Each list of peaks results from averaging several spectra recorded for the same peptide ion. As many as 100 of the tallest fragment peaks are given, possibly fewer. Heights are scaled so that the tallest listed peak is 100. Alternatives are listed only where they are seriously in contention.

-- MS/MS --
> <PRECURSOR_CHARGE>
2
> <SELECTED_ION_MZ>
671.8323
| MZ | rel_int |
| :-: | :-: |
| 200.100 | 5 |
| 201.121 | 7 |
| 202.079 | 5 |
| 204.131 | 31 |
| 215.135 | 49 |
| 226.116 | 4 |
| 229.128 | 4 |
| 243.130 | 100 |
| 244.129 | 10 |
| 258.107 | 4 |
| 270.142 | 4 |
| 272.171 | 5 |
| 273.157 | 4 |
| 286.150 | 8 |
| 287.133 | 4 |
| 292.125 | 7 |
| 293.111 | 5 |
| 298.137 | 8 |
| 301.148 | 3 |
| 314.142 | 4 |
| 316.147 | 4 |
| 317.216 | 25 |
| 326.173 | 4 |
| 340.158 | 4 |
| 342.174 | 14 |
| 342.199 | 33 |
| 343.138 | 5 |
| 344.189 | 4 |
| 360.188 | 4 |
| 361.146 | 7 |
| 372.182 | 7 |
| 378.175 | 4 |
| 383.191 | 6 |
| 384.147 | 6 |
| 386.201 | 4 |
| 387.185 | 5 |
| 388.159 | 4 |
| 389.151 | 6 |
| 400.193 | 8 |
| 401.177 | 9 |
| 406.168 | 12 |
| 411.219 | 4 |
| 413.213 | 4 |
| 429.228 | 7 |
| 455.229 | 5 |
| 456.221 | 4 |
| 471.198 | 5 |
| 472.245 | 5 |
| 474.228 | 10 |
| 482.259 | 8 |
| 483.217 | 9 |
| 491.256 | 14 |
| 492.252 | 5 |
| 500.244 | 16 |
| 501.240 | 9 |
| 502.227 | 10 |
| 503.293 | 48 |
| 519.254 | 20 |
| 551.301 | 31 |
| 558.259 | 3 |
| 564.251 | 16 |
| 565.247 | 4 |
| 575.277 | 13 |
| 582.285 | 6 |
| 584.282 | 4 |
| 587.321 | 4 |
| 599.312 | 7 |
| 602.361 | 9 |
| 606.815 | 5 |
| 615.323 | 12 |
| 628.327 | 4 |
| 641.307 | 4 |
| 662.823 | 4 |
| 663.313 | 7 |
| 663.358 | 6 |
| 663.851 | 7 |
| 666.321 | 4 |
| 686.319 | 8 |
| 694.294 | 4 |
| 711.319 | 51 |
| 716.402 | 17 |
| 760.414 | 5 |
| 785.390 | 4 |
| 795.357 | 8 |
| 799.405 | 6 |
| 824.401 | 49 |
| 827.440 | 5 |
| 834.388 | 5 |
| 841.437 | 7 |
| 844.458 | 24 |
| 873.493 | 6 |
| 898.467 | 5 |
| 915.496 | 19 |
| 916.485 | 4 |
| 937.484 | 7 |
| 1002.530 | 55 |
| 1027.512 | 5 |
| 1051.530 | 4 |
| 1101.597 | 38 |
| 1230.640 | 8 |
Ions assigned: 564.251 -> y5, 711.319 -> y6, 824.401 -> y7, 937.484 -> y8, 1051.530 -> y9, 292.125 -> b3, 406.168 -> b4, 519.254 -> b5, 694.294 -> y6-NH3, 388.159 -> b4-H2O, 501.240 -> b5-H2O, 502.227 -> b5-NH3, 378.175 -> a4, 491.256 -> a5, 662.823 -> precursor-H2O 2+, 663.313 -> precursor-NH3 2+, 492.252 -> a5 iso1, 565.247 -> y5 iso1
Ranked matches:
#1 FGSNIIFSNGMR - probable, 90%
Molecular formula: C59H91N17O17S | Backbone bonds with an ion: 5 of 11

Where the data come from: Taxonomy: Zea mays. Peptide fragmentation: CID.